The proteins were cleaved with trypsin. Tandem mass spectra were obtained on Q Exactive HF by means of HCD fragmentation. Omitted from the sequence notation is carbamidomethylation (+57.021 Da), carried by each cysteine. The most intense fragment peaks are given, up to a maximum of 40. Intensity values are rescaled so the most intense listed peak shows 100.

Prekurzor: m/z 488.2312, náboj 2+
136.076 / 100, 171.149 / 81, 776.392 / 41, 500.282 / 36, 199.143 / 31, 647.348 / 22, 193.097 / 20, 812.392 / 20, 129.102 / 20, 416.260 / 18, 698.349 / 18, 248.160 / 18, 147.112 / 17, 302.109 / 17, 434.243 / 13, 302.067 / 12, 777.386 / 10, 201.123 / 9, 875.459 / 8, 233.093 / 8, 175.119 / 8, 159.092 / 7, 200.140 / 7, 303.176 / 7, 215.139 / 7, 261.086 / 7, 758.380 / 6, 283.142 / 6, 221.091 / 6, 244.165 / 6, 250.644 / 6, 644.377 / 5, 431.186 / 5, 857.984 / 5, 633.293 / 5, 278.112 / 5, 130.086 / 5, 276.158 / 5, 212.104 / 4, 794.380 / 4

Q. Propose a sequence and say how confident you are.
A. YNTYWTK
Chance of being right: 0.99
Next best: none in contention

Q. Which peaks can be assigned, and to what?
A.
129.102	y1-H2O
130.086	y1-NH3
136.076	Y immonium
147.112	y1
159.092	W immonium
248.160	y2
261.086	b2-NH3
278.112	b2
434.243	y3
698.349	y5
794.380	y6-H2O
812.392	y6
Likely interfering peptide: VVEFPNAAK, 2+, precursor 487.77. Ions: b2 199.143, y5 500.282, y6 647.348, y7 776.392, y8 875.459